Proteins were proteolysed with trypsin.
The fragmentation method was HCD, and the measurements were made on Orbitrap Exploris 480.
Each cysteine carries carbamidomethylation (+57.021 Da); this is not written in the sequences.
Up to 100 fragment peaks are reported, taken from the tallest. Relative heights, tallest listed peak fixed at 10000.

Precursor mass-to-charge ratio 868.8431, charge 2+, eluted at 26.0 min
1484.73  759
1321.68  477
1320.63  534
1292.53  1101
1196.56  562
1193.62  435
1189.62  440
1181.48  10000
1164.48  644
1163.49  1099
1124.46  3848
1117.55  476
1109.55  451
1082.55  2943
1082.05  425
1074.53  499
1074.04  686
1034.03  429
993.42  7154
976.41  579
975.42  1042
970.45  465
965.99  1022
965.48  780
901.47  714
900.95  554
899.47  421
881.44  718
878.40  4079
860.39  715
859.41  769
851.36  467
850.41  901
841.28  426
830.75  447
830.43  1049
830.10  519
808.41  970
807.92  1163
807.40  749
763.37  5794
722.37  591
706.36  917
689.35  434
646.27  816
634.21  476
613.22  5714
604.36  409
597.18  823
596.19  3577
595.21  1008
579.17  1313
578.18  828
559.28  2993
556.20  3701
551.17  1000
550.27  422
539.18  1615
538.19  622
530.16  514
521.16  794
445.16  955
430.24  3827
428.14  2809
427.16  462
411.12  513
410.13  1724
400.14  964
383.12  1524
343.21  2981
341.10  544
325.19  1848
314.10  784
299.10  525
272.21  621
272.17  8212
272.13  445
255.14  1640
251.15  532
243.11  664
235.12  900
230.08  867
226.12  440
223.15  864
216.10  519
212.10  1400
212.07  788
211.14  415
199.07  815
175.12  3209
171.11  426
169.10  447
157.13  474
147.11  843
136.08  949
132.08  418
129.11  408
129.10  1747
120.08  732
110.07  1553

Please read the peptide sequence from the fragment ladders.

At charge 2+, a precursor m/z of 868.8431 gives a neutral mass of 1735.672 Da.

Series: y; read from: C-terminus; start: water plus a proton (19.018):
y1 175.12: +156.10 = R
y2 272.17: +97.05 = P
y3 343.21: +71.04 = A
y4 430.24: +87.03 = S
y5 559.28: +129.04 = E
y6 706.36: +147.08 = F
y7 763.37: +57.01 = G
y8 878.40: +115.03 = D
y9 993.42: +115.02 = D
y10 1124.46: +131.04 = M
y11 1181.48: +57.02 = G
From the final y ion to the whole peptide (MH+): 555.20 = an unread stretch

b series, reading in from the N-terminus, initial value a proton (1.007):
b(n) 199.07: +198.06 = an unread stretch
b(n) 314.10: +115.03 = D
b(n) 428.14: +114.04 = N
b(n) 556.20: +128.06 = Q
b(n) 613.22: +57.02 = G

These steps get as far as [198.06]DNQGMDDGFESAPR, leaving the gaps open.

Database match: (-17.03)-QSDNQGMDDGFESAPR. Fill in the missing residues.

(-17.03)-QS accounts for the 198.06 gap (calc. 198.064).
Its calculated mass is 1735.674 Da, and the precursor gives 1735.672.

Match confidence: very high, 99%
What each peak is:
ion	m/z
immonium F	120.08
immonium R	129.11
internal AP	169.10
y1	175.12
b2	199.07
internal DN	230.08
internal NQ	243.11
y2-NH3	255.14
y2	272.17
b3	314.10
y3	343.21
a4	400.14
b4-H2O	410.13
b4	428.14
y4	430.24
internal SDNQ	445.16
b5-H2O	538.19
b5-NH3	539.18
b5	556.20
y5	559.28
b6-H2O	595.21
b6-NH3	596.19
b6	613.22
y12-H2O^2	646.27
y6	706.36
y7	763.37
b8-H2O	841.28
y8-H2O	860.39
y8	878.40
y9-H2O	975.42
y9	993.42
y10	1124.46
y11	1181.48